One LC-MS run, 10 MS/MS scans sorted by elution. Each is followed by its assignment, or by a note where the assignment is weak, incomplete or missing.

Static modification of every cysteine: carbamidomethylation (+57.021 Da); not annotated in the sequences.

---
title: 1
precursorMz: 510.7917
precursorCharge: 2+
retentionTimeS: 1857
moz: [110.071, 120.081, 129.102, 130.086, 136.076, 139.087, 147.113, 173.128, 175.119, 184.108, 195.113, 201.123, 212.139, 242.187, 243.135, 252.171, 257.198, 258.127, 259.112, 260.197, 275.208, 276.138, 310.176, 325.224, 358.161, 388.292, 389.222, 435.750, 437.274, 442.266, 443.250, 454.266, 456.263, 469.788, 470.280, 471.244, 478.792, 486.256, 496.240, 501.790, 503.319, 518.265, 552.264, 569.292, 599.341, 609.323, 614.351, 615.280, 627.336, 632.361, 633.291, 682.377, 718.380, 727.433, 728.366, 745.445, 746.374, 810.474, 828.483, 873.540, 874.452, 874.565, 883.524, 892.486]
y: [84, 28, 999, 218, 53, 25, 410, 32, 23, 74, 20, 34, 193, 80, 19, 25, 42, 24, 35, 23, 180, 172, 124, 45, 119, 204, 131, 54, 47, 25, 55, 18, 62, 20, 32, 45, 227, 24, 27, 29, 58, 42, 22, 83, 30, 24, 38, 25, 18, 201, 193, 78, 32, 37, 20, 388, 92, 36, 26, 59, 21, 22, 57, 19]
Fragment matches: none
Match: unidentified

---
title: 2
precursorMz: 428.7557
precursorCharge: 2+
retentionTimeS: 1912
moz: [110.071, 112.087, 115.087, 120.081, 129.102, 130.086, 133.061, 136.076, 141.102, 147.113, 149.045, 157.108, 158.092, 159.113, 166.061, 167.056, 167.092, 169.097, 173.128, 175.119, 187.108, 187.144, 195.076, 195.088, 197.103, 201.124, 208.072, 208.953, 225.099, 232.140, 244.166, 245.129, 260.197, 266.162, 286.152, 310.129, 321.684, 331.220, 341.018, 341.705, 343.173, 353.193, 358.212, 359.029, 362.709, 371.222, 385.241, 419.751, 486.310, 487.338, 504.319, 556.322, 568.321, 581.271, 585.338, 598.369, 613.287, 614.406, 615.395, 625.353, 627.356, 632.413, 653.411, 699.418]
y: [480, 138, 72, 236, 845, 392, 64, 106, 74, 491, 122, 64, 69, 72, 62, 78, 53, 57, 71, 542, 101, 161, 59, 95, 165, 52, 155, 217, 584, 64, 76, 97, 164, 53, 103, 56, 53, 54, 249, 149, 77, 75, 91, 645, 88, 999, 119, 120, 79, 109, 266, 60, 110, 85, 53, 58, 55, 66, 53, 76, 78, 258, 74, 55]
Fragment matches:
110.071,H immonium
120.081,F immonium
129.102,y1-H2O
130.086,y1-NH3
147.113,y1
197.103,a2
225.099,b2
260.197,y2
353.193,b3
358.212,internal PFL
385.241,y6^2+
419.751,p-H2O^2+
486.310,y4-H2O
504.319,y4
632.413,y5
Match: SHKPFLK
Certainty: probable
Cleavages seen: 5 of 6

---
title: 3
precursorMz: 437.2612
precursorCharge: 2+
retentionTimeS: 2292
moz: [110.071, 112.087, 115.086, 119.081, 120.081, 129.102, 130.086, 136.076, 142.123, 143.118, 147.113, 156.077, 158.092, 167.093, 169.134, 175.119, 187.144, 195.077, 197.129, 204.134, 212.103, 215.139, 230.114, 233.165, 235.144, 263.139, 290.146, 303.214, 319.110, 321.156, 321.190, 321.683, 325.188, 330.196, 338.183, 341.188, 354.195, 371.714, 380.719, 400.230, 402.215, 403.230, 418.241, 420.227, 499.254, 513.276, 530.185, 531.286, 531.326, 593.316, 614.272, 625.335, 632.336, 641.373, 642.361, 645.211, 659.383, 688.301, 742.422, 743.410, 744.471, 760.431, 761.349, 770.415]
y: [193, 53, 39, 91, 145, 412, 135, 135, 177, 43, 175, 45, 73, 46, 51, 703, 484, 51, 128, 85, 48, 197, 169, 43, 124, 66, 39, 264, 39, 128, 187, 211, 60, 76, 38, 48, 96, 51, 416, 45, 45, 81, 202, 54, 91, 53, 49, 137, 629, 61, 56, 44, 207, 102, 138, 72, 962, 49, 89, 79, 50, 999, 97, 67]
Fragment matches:
112.087,R-NH3 immonium
129.102,y1-H2O
130.086,y1-NH3
147.113,y1
187.144,a2
197.129,b2-H2O
212.103,internal TQ-H2O
215.139,b2
230.114,internal TQ
303.214,y2
321.190,y5-H2O^2+
321.683,y5-NH3^2+
325.188,b3-H2O
330.196,y5^2+
371.714,y6-H2O^2+
380.719,y6^2+
400.230,y3-H2O
418.241,y3
513.276,internal QIDR
531.326,y4
641.373,y5-H2O
642.361,y5-NH3
659.383,y5
742.422,y6-H2O
743.410,y6-NH3
760.431,y6
Match: ITQIDRK
Certainty: confident
Cleavages seen: 6 of 6

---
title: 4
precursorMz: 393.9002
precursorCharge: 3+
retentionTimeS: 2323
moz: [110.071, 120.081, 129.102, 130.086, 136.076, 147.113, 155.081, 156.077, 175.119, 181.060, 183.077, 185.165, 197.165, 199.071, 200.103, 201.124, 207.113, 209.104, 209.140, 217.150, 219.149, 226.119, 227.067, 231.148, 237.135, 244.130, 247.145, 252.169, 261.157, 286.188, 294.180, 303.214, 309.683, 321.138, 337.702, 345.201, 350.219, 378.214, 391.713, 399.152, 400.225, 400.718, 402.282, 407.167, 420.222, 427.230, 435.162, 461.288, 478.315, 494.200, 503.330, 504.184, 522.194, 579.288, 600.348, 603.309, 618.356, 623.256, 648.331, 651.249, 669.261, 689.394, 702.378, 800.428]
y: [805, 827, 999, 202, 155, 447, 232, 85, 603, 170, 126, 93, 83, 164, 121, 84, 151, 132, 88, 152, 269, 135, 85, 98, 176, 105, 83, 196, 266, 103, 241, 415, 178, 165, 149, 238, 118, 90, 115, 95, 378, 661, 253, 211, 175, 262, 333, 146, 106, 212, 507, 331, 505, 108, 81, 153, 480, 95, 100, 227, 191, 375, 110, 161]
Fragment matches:
110.071,H immonium
129.102,y1-H2O
130.086,y1-NH3
147.113,y1
231.148,b4-NH3^2+
244.130,y2-NH3
261.157,y2
337.702,b6-NH3^2+
420.222,y7^2+
461.288,b4-NH3
478.315,b4
603.309,y5
702.378,y6
Match: KVIHVNLDNK
Certainty: probable
Cleavages seen: 5 of 9
Apparently also in the isolation window: EDAHSFAQADTVKR, 4+, precursor 394.44. Ions: y1 175.119, y2 303.214, y3 402.282, y4 503.330, y5 618.356, y6 689.394

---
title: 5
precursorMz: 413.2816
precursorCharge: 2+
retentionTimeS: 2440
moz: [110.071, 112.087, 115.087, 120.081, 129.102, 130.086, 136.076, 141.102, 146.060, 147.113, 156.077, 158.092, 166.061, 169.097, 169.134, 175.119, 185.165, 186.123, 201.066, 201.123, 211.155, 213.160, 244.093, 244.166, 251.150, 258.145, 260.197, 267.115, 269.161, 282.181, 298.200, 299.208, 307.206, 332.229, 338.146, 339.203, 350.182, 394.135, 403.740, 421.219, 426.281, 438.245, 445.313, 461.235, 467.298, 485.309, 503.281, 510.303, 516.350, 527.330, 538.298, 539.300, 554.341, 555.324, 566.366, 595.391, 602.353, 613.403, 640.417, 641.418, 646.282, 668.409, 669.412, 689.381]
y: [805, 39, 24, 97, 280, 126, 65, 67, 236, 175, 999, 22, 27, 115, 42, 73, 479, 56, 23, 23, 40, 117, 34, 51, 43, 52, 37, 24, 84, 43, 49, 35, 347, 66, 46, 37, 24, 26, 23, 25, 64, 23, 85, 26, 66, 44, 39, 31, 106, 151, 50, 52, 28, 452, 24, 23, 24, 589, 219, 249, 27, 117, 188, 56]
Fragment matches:
129.102,y1-H2O
130.086,y1-NH3
147.113,y1
185.165,a2
213.160,b2
282.181,internal IPA
299.208,internal IGK
307.206,y6^2+
332.229,y3
339.203,internal PAIG
445.313,y4
467.298,internal PAIGK
516.350,y5
613.403,y6
Match: VIPAIGKK
Certainty: probable
Cleavages seen: 5 of 7
Apparently also in the isolation window: KTHALSVNELK, 3+, precursor 413.91. Ions: y2 260.197, b4 438.245, y4 503.281, y5 602.353, y6 689.381

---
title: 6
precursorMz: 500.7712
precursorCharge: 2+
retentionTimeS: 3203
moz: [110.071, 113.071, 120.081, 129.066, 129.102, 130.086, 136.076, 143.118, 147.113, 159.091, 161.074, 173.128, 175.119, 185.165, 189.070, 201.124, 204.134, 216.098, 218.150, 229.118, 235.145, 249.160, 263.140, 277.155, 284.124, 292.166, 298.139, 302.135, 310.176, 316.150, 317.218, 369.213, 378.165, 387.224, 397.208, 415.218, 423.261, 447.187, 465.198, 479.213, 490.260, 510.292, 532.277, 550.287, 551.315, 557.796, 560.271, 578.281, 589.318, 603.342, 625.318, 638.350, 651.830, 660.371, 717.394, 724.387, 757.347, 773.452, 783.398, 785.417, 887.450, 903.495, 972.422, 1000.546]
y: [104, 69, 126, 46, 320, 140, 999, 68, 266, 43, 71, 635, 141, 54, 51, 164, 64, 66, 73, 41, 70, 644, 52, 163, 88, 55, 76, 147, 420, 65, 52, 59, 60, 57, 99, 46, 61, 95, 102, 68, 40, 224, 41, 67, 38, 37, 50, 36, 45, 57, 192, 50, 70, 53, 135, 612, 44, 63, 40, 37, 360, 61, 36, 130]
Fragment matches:
129.102,y1-H2O
130.086,y1-NH3
136.076,Y immonium
147.113,y1
173.128,internal SI-CO
201.124,internal SI
235.145,internal YV-CO
249.160,a2
263.140,internal YV
277.155,b2
284.124,internal VDS-H2O
292.166,y2-H2O
298.139,internal DSI-H2O
302.135,internal VDS
310.176,y2
316.150,internal DSI
378.165,internal YVD
415.218,internal VDSI
423.261,y3
465.198,internal YVDS
479.213,internal DSIY
510.292,y4
550.287,a5
560.271,b5-H2O
578.281,b5
625.318,y5
724.387,y6
887.450,y7
Match: IYVDSIYK
Certainty: confident
Cleavages seen: 7 of 7

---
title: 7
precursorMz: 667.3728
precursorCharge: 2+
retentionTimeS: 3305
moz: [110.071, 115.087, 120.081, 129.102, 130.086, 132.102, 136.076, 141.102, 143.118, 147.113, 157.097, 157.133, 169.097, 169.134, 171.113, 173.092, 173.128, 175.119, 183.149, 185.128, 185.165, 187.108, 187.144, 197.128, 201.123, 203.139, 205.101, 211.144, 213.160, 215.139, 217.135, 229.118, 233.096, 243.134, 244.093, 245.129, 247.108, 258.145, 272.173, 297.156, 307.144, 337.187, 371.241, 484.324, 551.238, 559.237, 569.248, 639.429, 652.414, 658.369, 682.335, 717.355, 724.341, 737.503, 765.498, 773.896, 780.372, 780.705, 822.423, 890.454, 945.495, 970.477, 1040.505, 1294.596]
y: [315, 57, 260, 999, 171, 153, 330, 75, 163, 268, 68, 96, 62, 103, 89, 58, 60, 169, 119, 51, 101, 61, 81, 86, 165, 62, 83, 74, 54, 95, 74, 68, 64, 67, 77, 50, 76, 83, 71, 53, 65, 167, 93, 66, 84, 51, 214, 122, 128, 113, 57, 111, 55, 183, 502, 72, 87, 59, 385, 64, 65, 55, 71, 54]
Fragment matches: none
Match: unknown

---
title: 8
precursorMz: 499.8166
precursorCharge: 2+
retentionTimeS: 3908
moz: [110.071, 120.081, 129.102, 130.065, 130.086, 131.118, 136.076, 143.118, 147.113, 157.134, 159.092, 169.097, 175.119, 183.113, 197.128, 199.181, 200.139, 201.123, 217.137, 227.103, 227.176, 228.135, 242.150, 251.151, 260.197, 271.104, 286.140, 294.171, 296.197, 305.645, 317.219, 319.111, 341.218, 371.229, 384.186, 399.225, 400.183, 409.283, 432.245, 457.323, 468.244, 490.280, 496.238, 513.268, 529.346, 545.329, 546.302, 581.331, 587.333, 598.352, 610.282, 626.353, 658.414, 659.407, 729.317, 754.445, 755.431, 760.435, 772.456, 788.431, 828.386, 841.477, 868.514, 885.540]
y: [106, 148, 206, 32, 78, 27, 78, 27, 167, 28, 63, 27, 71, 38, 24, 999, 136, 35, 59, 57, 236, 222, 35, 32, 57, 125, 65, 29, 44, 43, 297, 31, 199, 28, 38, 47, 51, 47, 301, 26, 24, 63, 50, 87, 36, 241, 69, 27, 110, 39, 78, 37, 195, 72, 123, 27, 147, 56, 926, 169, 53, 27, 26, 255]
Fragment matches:
129.102,y1-H2O
130.086,y1-NH3
147.113,y1
199.181,a2
200.139,internal IN-CO
227.176,b2
228.135,internal IN
260.197,y2
286.140,internal IDG
317.219,y3
341.218,b3
399.225,internal LIDG
432.245,y4
545.329,y5
658.414,y6
754.445,y7-H2O
755.431,y7-NH3
772.456,y7
868.514,y8-NH3
885.540,y8
Match: IINLIDGLK
Certainty: confident
Cleavages seen: 8 of 8

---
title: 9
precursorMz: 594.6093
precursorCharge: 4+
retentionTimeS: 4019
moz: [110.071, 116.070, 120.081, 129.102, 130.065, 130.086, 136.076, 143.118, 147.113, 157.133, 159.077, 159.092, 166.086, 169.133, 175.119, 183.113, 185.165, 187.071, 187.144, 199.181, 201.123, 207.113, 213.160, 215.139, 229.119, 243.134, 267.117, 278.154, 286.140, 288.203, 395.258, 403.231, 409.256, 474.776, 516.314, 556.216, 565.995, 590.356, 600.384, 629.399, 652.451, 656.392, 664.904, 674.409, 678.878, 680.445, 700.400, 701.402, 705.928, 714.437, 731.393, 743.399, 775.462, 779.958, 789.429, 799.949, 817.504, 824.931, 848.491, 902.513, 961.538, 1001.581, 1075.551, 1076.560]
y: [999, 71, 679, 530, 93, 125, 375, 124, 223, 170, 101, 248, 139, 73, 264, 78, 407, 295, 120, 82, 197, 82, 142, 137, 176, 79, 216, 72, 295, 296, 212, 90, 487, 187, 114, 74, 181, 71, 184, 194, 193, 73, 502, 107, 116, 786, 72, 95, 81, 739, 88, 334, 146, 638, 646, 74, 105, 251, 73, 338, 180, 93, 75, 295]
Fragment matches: none
Match: not identified

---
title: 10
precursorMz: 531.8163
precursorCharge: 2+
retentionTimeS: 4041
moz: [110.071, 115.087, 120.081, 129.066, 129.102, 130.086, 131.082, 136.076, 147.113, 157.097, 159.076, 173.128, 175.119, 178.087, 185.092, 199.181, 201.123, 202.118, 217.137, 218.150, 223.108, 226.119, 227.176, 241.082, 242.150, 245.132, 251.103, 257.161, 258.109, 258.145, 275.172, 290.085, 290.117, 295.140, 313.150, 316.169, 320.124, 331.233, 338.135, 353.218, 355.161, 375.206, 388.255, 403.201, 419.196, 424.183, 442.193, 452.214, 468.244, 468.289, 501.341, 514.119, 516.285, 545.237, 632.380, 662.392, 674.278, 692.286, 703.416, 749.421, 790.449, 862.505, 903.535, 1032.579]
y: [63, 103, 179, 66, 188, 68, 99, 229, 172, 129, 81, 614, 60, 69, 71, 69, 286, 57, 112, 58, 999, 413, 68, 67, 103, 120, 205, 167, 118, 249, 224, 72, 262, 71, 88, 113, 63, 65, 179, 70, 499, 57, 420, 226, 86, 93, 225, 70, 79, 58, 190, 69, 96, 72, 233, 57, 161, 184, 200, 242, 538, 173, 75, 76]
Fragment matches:
129.102,y1-H2O
130.086,y1-NH3
147.113,y1
173.128,a2
201.123,b2
218.150,y2
331.233,y3
662.392,y6
749.421,y7
862.505,y8
Match: SLLSSMLIAK
Certainty: probable
Cleavages seen: 6 of 9
Apparently also in the isolation window: SYSPQEISAMILQK, 3+, precursor 532.28. Ions: b2 251.103, y2 275.172, b3 338.135, y3 388.255, y4 501.341, y5 632.380, b6 692.286, y6 703.416, y7 790.449, y8 903.535, y9 1032.579

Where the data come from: Cleaved with trypsin. Which instrument and fragmentation? Orbitrap Exploris 480 and HCD.